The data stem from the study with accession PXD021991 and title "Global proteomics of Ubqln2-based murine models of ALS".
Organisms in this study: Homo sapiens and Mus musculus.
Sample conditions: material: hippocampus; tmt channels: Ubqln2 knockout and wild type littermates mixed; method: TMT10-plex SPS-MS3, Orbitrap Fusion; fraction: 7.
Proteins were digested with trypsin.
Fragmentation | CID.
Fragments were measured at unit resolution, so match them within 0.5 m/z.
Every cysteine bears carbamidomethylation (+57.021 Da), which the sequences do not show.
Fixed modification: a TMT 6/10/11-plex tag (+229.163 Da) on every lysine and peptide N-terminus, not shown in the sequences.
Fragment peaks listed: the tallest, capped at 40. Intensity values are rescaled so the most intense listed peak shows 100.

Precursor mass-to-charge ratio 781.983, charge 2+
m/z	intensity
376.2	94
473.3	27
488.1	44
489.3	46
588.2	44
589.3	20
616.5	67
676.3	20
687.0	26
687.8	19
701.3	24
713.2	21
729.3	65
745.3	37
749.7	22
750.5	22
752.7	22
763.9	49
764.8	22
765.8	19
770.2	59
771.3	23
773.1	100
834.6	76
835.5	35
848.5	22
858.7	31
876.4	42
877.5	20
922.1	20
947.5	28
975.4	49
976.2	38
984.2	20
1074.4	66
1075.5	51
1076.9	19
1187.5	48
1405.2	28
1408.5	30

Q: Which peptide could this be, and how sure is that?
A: {"EEQIFVVIK": "99%"}

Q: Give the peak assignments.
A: y1+ = 376.2 | b2+ = 488.1 | y2+ = 489.3 | y3+ or a3+ = 588.2 | a4+ = 701.3 | b4+ = 729.3 | p-H2O++ = 773.1 | y5+ = 834.6 | y5+ iso1 = 835.5 | b5+ = 876.4 | b5+ iso1 = 877.5 | y6+ = 947.5 | b6+ = 975.4 | b6+ iso1 = 976.2 | b7+ = 1074.4 | b8+ = 1187.5